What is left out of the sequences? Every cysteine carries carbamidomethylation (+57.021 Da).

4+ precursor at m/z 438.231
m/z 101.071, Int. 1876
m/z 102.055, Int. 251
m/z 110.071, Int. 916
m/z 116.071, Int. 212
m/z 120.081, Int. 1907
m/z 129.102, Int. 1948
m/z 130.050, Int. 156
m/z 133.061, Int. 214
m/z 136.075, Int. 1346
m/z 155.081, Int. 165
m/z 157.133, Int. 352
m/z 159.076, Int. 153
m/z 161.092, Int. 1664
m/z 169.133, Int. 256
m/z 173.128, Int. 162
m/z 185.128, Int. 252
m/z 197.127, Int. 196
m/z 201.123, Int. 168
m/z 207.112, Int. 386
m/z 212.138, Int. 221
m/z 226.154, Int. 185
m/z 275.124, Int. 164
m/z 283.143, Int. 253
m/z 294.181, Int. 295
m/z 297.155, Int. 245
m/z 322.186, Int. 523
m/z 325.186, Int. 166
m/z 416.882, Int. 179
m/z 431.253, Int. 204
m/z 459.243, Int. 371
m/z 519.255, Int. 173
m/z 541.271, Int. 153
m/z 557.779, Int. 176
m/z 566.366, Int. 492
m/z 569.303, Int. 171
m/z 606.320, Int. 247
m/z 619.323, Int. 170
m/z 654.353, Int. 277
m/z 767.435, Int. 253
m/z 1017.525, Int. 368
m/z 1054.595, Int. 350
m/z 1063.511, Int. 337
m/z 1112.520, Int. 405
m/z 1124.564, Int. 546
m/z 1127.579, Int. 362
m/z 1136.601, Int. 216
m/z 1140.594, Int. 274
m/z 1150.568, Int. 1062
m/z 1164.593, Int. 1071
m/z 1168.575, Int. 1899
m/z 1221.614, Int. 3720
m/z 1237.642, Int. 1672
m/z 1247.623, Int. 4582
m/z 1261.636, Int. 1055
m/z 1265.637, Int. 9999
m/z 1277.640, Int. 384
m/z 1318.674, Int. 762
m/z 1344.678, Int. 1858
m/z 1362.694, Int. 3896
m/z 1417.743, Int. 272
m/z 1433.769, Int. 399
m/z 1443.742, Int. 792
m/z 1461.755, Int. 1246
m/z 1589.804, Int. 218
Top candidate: LAHHFGKEFTPPVQAA
Estimated probability: 0.99
Mods: none; Elemental formula: C82H120N22O21; Explained intensity: 68%; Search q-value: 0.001; Protein match: Hemoglobin subunit beta (HBB, P68871); Residues: 115-130; Species: Homo sapiens; Neutral mass: 1748.895 Da
Peak assignments:
101.071 → Imm-Q
102.055 → Imm-E
110.071 → Imm-H
120.081 → Imm-F
157.133 → a2
161.092 → y2
169.133 → internal-PV-CO
185.128 → b2
197.127 → internal-PV
275.124 → internal-HH
294.181 → internal-PPV
322.186 → b3
325.186 → internal-PVQ
459.243 → b4
606.320 → b5
1127.579 → y11-NH3
1140.594 → a10
1150.568 → b10-H2O
1168.575 → b10
1237.642 → a11
1247.623 → b11-H2O
1265.637 → b11
1344.678 → b12-H2O
1362.694 → b12
1433.769 → a13
1443.742 → b13-H2O
1461.755 → b13
1589.804 → b14

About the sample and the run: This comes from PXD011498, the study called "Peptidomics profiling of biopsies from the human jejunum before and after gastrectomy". This one is from Homo sapiens. Experimental condition: material: jejunum biopsy tissue; extract: peptides, guanidine HCl homogenate, acetonitrile precipitation, HLB solid phase extraction, reduced and alkylated. No enzymatic digestion preceded the measurement of these peptides. Measurements were performed with Q Exactive as the instrument.